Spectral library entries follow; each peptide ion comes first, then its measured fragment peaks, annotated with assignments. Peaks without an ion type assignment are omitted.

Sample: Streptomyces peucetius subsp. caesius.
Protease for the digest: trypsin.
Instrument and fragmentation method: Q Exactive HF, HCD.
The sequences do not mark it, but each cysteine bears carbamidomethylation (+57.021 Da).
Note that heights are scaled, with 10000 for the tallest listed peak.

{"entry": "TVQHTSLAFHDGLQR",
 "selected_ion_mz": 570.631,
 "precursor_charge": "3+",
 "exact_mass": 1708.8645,
 "peaks": {"120.08": [2627, "F immonium"], "158.09": [1392, "y_1-NH3"], "173.13": [10000, "a_2"], "175.12": [7642, "y_1"], "201.12": [1599, "b_2"], "286.14": [1036, "y_5-NH3^2+"], "363.19": [3426, "y_6^2+"], "473.28": [8015, "y_4"], "588.31": [6868, "y_5"], "622.82": [1453, "y_11^2+"], "725.37": [2926, "y_6"], "872.44": [1786, "y_7"], "943.47": [1521, "y_8"], "1143.59": [963, "y_10"]}}
Conf.: very strong

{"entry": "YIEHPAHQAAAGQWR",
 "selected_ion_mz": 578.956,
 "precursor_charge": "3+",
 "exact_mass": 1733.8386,
 "peaks": {"136.08": [10000, "Y immonium"], "158.09": [676, "y_1-NH3"], "159.09": [671, "W immonium"], "175.12": [2659, "y_1"], "235.12": [1520, "internal HP"], "249.10": [2202, "internal EH-H2O"], "249.16": [7622, "a_2"], "266.12": [837, "internal HQ"], "267.11": [2240, "internal EH"], "277.16": [1290, "b_2"], "306.16": [1005, "internal HPA"], "344.17": [1191, "y_2-NH3"], "380.19": [466, "y_7^2+"], "434.22": [756, "internal PAHQ"], "488.74": [1050, "b_8^2+"], "512.76": [1113, "y_9^2+"], "515.26": [584, "a_4"], "524.26": [457, "b_9^2+"], "529.26": [696, "y_4-NH3"], "543.26": [958, "b_4"], "546.28": [1879, "y_4"], "548.28": [496, "y_10^2+"], "588.29": [848, "y_11-NH3^2+"], "596.81": [1473, "y_11^2+"], "617.31": [2898, "y_5"], "656.83": [461, "y_12-NH3^2+"], "665.34": [526, "y_12^2+"], "688.35": [4531, "y_6"], "711.34": [716, "b_6"], "759.39": [5435, "y_7"], "820.41": [591, "a_7"], "848.41": [1060, "b_7"], "870.42": [610, "y_8-NH3"], "887.45": [3279, "y_8"], "1024.51": [1359, "y_9"], "1095.53": [542, "y_10"], "1192.61": [1903, "y_11"]}}
Conf.: very strong

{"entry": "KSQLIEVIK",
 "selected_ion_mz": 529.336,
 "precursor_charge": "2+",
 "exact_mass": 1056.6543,
 "peaks": {"84.05": [836, "E-H2O immonium"], "84.08": [9601, "K-NH3 immonium"], "86.10": [6266, "L/I immonium"], "101.07": [383, "Q immonium"], "101.11": [874, "a_1"], "102.06": [962, "E immonium"], "129.10": [10000, "y_1-H2O"], "130.09": [2760, "y_1-NH3"], "147.11": [4831, "y_1"], "198.12": [374, "b_2-H2O"], "199.11": [578, "b_2-NH3"], "242.19": [482, "y_2-H2O"], "260.20": [1459, "y_2"], "329.18": [782, "internal SQL"], "342.20": [371, "internal IEV"], "359.27": [767, "y_3"], "442.27": [356, "internal SQLI"], "455.29": [331, "internal LIEV"], "488.31": [711, "y_4"], "520.82": [719, "precursor-NH3^2+"], "570.36": [438, "b_5"], "601.39": [665, "y_5"], "699.40": [881, "b_6"], "714.48": [663, "y_6"], "798.48": [1197, "b_7"], "842.54": [584, "y_7"], "911.55": [417, "b_8"], "929.57": [1678, "y_8"]}}
Conf.: very strong

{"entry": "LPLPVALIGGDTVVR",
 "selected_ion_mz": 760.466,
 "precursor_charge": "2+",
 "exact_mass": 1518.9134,
 "peaks": {"143.12": [626, "internal VA-CO"], "157.13": [398, "internal AL-CO"], "169.13": [4199, "internal PV-CO"], "171.11": [613, "internal VA"], "173.13": [409, "internal TV-CO"], "175.12": [2312, "y_1"], "183.15": [6729, "a_2"], "185.13": [577, "internal AL"], "197.13": [3481, "internal PV"], "201.12": [551, "internal TV"], "211.14": [10000, "b_2"], "228.13": [359, "internal IGG"], "268.17": [4731, "internal PVA"], "274.19": [431, "y_2"], "306.22": [900, "b_3-H2O"], "308.20": [450, "internal PLP"], "310.21": [551, "internal LPV"], "324.23": [1635, "b_3"], "381.25": [3176, "internal LPVA"], "407.26": [539, "internal PLPV"], "421.28": [376, "b_4"], "474.30": [2695, "y_4"], "478.30": [629, "internal PLPVA"], "494.33": [1118, "internal PVALI"], "563.39": [615, "a_6"], "591.38": [820, "b_6"], "598.86": [666, "y_12^2+"], "646.35": [1049, "y_6"], "703.37": [6211, "y_7"], "816.46": [4519, "y_8"], "929.54": [3167, "y_9"], "1000.58": [5200, "y_10"], "1099.65": [1600, "y_11"], "1196.70": [9824, "y_12"], "1309.79": [2318, "y_13"]}}
Conf.: very strong